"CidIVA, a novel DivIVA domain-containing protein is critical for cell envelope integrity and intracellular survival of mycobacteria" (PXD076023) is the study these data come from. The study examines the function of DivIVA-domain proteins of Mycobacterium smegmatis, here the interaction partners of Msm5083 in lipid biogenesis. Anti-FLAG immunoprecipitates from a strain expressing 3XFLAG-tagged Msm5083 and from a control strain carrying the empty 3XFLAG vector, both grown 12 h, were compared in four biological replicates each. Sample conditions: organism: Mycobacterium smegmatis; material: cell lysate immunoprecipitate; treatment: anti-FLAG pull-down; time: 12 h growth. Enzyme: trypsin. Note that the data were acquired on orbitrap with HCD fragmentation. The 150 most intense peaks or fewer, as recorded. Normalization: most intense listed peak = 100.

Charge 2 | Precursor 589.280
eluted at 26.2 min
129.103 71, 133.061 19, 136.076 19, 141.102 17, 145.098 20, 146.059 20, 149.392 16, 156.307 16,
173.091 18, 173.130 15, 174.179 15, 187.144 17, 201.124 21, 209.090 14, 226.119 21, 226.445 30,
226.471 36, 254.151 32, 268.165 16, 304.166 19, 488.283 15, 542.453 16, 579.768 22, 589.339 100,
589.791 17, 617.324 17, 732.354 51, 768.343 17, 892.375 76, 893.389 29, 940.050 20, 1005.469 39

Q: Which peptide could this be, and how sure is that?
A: ATLC[Carbamidomethyl]DELAER - 99%

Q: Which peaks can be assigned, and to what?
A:
a2: 145.098
b2: 173.091
b3-H2O: 268.165
y2: 304.166
y4: 488.283
y5: 617.324
y6: 732.354
y7: 892.375
y8: 1005.469

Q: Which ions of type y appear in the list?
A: y2, y4, y5, y6, y7 and y8.